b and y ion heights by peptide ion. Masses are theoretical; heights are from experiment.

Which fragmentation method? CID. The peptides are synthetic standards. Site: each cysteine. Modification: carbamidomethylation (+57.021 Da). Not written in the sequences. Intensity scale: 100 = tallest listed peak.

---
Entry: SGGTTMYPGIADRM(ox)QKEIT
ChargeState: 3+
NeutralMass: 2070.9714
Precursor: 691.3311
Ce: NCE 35
mzs: [202.082, 233.150, 303.130, 362.192, 383.194, 404.178, 461.245, 490.287, 535.218, 554.277, 610.819, 618.346, 639.330, 654.306, 698.281, 727.824, 765.381, 769.388, 791.853, 795.334, 834.908, 852.356, 885.432, 920.422, 921.482, 935.956, 964.466, 965.440, 976.964, 992.977, 1036.477, 1036.509, 1107.546, 1151.504, 1220.630, 1277.652, 1307.605, 1374.705]
intensities: [1, 1, 5, 1, 1, 2, 2, 1, 5, 2, 1, 5, 6, 1, 1, 1, 1, 81, 1, 1, 81, 1, 100, 3, 3, 12, 14, 4, 3, 2, 1, 1, 1, 1, 1, 1, 1, 1]
ion: ["b3", "y2", "b4", "y3", "y6++", "b5", "y7++", "y4", "b6", "y9++", "y10++", "y5", "y11++", "b13++", "b7", "b14++", "y6", "y13++", "b15++", "b8", "y14++", "b9", "y15++", "b17++", "y7", "y16++", "y17++", "b10", "b18++", "y18++", "b11", "y8", "y9", "b12", "y10", "y11", "b13", "y12"]

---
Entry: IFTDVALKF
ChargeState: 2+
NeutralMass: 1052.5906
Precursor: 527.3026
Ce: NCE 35
mzs: [166.086, 261.160, 289.189, 294.181, 362.207, 397.226, 407.265, 444.763, 470.761, 477.234, 478.302, 576.303, 577.371, 647.340, 692.398, 760.424, 793.445, 888.519, 940.514]
intensities: [20, 31, 1, 29, 6, 2, 7, 22, 2, 4, 14, 12, 8, 14, 11, 60, 100, 55, 8]
ion: ["y1", "b2", "y5++", "y2", "b3", "y7++", "y3", "b8++", "y8++", "b4", "y4", "b5", "y5", "b6", "y6", "b7", "y7", "b8", "y8"]

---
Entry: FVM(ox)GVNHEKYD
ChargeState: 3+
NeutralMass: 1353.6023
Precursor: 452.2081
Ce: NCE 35
mzs: [134.045, 213.105, 247.144, 297.108, 346.156, 394.180, 401.189, 403.177, 425.203, 465.711, 481.222, 529.758, 550.269, 554.246, 554.740, 604.274, 611.290, 664.312, 691.305, 805.348, 904.416, 930.414, 961.437]
intensities: [1, 1, 8, 3, 1, 6, 1, 4, 3, 1, 15, 1, 1, 3, 100, 12, 1, 1, 1, 1, 1, 1, 1]
ion: ["y1", "y3++", "b2", "y2", "y5++", "b3", "b7++", "y6++", "y3", "b8++", "y8++", "b9++", "b5", "y4", "y9++", "y10++", "b10++", "b6", "y5", "y6", "y7", "b8", "y8"]

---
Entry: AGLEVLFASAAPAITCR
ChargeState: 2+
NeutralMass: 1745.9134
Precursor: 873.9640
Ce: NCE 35
mzs: [335.150, 371.193, 430.226, 436.197, 470.261, 509.261, 549.281, 582.795, 583.345, 620.318, 639.337, 717.371, 730.413, 753.393, 788.408, 801.451, 838.445, 859.445, 888.483, 946.477, 959.520, 1017.515, 1030.557, 1127.609, 1164.583, 1198.647, 1277.667, 1311.731, 1376.735, 1412.778, 1505.778, 1572.809, 1618.862, 1675.884]
intensities: [1, 1, 1, 16, 2, 1, 3, 1, 5, 1, 1, 100, 9, 1, 63, 17, 1, 20, 4, 26, 17, 17, 50, 1, 13, 1, 5, 10, 1, 1, 1, 1, 1, 1]
ion: ["y2", "b4", "y8++", "y3", "b5", "y10++", "y4", "y11++", "b6", "y5", "y12++", "y6", "b7", "y14++", "y7", "b8", "y16++", "y8", "b9", "y9", "b10", "y10", "b11", "b12", "y11", "b13", "y12", "b14", "y13", "b15", "y14", "b16", "y15", "y16"]